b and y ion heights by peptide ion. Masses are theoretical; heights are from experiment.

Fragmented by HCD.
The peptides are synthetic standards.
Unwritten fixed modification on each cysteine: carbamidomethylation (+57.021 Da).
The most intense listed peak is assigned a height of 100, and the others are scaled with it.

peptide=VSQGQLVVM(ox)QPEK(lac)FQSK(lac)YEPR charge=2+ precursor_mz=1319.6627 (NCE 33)
175.119=16 = y1
187.108=4 = b2
272.172=71 = y2
315.166=5 = b3
372.188=8 = b4
401.214=9 = y3
500.246=11 = b5
564.278=16 = y4
613.330=26 = b6
712.399=23 = b7
756.890=6 = b13^2
764.394=9 = y5
811.467=7 = b8
851.426=22 = y6
958.503=5 = b9
979.484=18 = y7
1126.553=26 = y8
1326.669=10 = y9
1455.711=6 = y10
1512.773=13 = b13
1552.764=100 = y11
1680.823=27 = y12
1827.858=12 = y13
1926.927=14 = y14

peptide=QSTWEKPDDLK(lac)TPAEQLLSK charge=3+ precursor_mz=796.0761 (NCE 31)
147.113=33 = y1
216.098=20 = b2
234.145=16 = y2
317.146=6 = b3
347.229=10 = y3
429.211=3 = b7^2
443.256=36 = y8^2
460.313=7 = y4
493.779=17 = y9^2
544.238=3 = b9^2
588.372=6 = y5
632.267=1 = b5
700.838=10 = b11^2
707.893=2 = y12^2
717.414=3 = y6
751.362=1 = b12^2
760.362=6 = b6
788.451=22 = y7
799.888=4 = b13^2
813.933=2 = y14^2
835.407=3 = b14^2
877.980=1 = y15^2
885.504=100 = y8
986.552=48 = y9
1035.541=6 = y17^2
1077.042=3 = b18^2
1086.065=1 = y18^2
1087.469=3 = b9
1120.558=4 = b19^2
1129.581=2 = y19^2
1186.668=2 = y10
1200.553=28 = b10
1299.752=2 = y11
1400.669=1 = b11
1414.779=1 = y12

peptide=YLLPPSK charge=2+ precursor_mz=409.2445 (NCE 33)
147.113=15 = y1
214.629=3 = y4^2
234.145=8 = y2
271.171=3 = y5^2
277.155=22 = b2
331.198=31 = y3
428.250=100 = y4
541.334=16 = y5
654.419=3 = y6